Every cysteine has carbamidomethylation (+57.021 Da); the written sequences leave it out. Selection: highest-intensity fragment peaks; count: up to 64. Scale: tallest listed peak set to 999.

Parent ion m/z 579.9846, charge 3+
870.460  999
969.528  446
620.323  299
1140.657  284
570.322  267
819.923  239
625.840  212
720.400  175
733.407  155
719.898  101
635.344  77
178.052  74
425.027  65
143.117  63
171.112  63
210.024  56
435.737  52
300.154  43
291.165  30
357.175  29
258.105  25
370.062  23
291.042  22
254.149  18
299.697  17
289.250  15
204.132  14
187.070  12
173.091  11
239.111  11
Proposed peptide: VAEGIEGLVHISELSGK
Probability correct: 99%
Lower-ranked matches: none found
Elemental formula: C76H128N20O26 | Calculated monoisotopic mass: 1736.9309 Da | Bonds covered: 10 of 16 | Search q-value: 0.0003 | From protein: Small ribosomal subunit protein bS1 (rpsA, A0AAI8ZHZ9) | Protein positions: 315-331 | Species: Clavibacter nebraskensis | Precursor neutral mass: 1736.932 Da
What each peak is: y2 at 204.132; y3 at 291.165; y6 at 620.323; y7 at 733.407; y8 at 870.460; y8(2+) at 435.737; y9 at 969.528; y11(2+) at 570.322; y14(2+) at 719.898; b2 at 171.112; b3 at 300.154; b4 at 357.175; y12-H2O(2+) at 625.840; a2 at 143.117; internal-EG at 187.070; internal-AEG at 258.105; y14(2+) iso1 at 720.400

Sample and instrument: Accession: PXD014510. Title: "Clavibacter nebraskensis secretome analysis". The sample originates from Clavibacter nebraskensis NCPPB 2581. Cells removed by centrifugation and filtration; filtrate concentrated (10 kDa), TCA-acetone precipitation, reduction, alkylation, dialysis, trypsin digestion, C18 desalting; nanoLC (C18, 120 min gradient) Q Exactive. Sample conditions: material: bacterial secretome; strain: DOAB232 (weakly aggressive); medium: tomato xylem sap (non-host). Proteins were cut into peptides with trypsin. Recorded on Q Exactive.